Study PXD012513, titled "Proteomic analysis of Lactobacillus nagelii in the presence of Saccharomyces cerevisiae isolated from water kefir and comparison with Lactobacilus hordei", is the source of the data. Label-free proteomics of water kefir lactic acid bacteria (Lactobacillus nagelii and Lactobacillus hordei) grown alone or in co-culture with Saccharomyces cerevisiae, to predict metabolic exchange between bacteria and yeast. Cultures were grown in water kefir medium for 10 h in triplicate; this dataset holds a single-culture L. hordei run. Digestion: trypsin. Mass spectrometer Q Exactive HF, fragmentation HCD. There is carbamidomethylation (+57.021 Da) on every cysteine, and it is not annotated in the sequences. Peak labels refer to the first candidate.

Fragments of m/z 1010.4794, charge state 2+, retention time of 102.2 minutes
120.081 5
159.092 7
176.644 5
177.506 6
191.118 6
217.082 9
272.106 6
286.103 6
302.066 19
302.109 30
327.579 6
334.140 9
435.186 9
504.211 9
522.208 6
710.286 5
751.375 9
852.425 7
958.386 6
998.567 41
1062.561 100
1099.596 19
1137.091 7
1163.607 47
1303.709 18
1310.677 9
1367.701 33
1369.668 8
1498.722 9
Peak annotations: y7 (751.375), y8 +T (852.425), y10 +PL (1062.561), y11 +T (1163.607), y12 +F (1310.677), y13 +G (1367.701), y14 +M (1498.722), b3 +AFD (334.140), b4 +T (435.186), b7 +SMG (710.286), b9 +FT (958.386), y10-CH4SO (998.567), b5-H2O (504.211), a2 (191.118), internal DT (217.082), imm. F (120.081)
Peptide candidates:
1. AFDTSMGFTPLTGLTM[Oxidation]GTR 0.99
PTMs: oxidation on M16
Theoretical neutral mass: 2018.9441 Da
Precursor error: +0.0 ppm
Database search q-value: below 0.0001
Species: Liquorilactobacillus hordei
Precursor neutral mass: 2018.944 Da
Residues whose order the peaks leave open: A1-D3, P10-L11, G13-R19